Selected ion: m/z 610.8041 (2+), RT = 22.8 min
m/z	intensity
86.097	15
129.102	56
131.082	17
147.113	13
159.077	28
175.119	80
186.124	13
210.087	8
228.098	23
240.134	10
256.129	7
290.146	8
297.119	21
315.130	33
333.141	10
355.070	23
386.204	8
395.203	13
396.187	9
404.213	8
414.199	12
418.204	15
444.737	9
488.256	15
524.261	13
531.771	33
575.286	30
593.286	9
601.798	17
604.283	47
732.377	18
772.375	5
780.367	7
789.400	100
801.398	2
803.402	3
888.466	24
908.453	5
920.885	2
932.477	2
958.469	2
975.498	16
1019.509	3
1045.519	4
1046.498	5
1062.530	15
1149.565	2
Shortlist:
#1 ASSSVGKWQDR (firm, 99%)
Modifications: none
Theoretical neutral mass: 1219.5945 Da
Precursor error: -0.7 ppm
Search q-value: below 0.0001
Source protein: Pre-mRNA 3'-end-processing factor FIP1 (Fip1l1, Q9D824)
Location: 264-274
Precursor neutral mass: 1219.594 Da
Stretches of unproven order: none
Labelled peaks: 789.400: y(6), 175.119: y(1), 604.283: y(4), 531.771: y(9)++, 315.130: b(4)-H2O, 575.286: y(10)++, 159.077: b(2), 888.466: y(7), 228.098: b(3)-H2O, 732.377: y(5), 131.082: a(2), 601.798: p-H2O++, 975.498: y(8), 1062.530: y(9), 488.256: y(8)++, 418.204: y(3), 186.124: internal-GK, 395.203: y(6)++, 414.199: b(5)-H2O, 333.141: b(4), 444.737: y(7)++, 290.146: y(2), 386.204: y(6)-H2O++, 772.375: y(6)-NH3, 1046.498: b(10), 803.402: b(8), 1149.565: y(10), 958.469: y(8)-NH3

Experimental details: Origin (species): Mus musculus. Sample conditions: material: nuclear extract; extract: GFP-trap immunoprecipitate. Digestion: trypsin. Setup: Q Exactive HF-X, HCD.